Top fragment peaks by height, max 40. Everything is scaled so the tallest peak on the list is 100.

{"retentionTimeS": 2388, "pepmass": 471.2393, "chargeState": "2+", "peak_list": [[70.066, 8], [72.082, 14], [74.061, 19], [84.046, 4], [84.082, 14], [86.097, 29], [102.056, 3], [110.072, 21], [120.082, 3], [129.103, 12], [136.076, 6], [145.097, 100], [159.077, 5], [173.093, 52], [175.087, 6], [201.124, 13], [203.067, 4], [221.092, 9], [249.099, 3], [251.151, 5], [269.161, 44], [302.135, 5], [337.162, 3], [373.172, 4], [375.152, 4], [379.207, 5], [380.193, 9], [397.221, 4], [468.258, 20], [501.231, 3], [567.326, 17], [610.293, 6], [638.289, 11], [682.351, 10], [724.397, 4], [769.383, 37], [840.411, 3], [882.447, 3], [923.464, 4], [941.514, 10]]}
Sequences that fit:
- TASDVAQHL 99%
Elemental formula: C39H64N12O15
Calculated mass: 940.4614 Da
Intensity explained: 77%
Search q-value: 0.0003
Organism: Homo sapiens
Measured neutral mass: 940.464 Da
Fragment ions: 72.082 (immonium V); 74.061 (a1); 84.046 (immonium Q-NH3); 86.097 (immonium L/I); 110.072 (immonium H); 145.097 (a2); 159.077 (internal AS); 173.093 (b2); 203.067 (internal SD); 251.151 (y2-H2O); 269.161 (y2); 302.135 (internal SDV); 337.162 (internal AQH); 373.172 (internal ASDV); 375.152 (b4); 379.207 (y3-H2O); 380.193 (y3-NH3); 397.221 (y3); 468.258 (y4); 567.326 (y5); 682.351 (y6); 769.383 (y7)

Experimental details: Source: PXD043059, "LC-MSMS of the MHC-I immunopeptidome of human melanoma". The biological source of the sample is Homo sapiens. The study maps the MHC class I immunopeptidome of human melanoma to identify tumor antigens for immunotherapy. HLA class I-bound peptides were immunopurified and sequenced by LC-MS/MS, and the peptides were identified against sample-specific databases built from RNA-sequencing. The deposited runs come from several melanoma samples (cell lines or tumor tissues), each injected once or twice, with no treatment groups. Sample conditions: extract: MHC class I immunoprecipitated peptides. The workflow contained no protease digestion step. Acquisition instrument: orbitrap.